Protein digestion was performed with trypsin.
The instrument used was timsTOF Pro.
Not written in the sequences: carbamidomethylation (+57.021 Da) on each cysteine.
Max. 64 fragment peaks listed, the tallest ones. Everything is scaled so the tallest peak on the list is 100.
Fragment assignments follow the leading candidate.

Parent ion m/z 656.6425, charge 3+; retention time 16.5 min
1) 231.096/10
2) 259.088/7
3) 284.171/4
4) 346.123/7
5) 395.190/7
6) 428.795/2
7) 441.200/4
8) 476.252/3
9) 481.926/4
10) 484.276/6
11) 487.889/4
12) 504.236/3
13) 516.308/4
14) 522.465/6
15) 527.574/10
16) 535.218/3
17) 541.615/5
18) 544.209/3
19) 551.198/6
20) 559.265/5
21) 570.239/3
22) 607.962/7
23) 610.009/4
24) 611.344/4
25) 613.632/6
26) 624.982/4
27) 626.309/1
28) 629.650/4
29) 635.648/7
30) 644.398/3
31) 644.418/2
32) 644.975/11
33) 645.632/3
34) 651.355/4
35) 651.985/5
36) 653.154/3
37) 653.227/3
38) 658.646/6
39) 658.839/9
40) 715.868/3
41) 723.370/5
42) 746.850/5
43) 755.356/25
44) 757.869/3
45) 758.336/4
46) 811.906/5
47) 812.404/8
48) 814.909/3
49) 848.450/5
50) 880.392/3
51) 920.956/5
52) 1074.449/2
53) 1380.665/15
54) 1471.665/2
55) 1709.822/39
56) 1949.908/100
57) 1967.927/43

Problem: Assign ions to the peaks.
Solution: 516.308: y4+, 644.418: y5+ +K, 484.276: y8++ +HAD, 626.309: y10++ +M[Oxidation]H, 1380.665: y11+ +E, 755.356: y12++ +E, 811.906: y13++ +I, 1709.822: y14+ +S, 259.088: b2+ +EE, 346.123: b3+ +S, 746.850: y12-NH3++, 441.200: b4-H2O+, 570.239: b5-H2O+, 1074.449: b9-CH4SO+, 231.096: a2+, 551.198: internal EM[Oxidation]HH, 812.404: y13++ isotope

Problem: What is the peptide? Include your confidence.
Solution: EESIEEM[Oxidation]HHADKLIDR [high]